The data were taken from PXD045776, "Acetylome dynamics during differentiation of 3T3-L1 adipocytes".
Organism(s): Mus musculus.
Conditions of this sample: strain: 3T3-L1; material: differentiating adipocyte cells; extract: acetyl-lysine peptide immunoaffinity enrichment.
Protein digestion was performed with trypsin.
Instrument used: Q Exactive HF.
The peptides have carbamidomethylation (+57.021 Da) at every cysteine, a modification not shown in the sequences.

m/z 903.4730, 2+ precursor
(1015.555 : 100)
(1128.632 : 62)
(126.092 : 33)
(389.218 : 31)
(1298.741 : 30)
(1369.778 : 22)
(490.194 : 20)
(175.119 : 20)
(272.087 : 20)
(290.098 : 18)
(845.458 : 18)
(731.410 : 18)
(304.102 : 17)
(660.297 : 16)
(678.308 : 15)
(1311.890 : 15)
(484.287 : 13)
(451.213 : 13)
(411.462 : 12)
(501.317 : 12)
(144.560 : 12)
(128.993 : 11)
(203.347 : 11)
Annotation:
175.119	y1
501.317	y4
731.410	y6
1015.555	y9
1128.632	y10
1298.741	y11
1369.778	y12
290.098	b3
678.308	b6
484.287	y4-NH3
272.087	b3-H2O
490.194	b5-H2O
660.297	b6-H2O
389.218	internal FAK(ac)
126.092	Imm-K(ac)-NH3
Best candidate: SSDFAK(ac)IIGNTENLVR
Reliability: 0.98
Modified residues: acetylation on K6
Elemental formula: C78H128N22O27
Mass error: -0.3 ppm
Bonds covered: 8 of 15
Source protein: Phosphoserine aminotransferase (Psat1, Q99K85)
Protein positions: 46-61
Precursor neutral mass: 1804.931 Da
Residues whose order the peaks leave open: S1-D3, I8-N10, T11-E12, N13-V15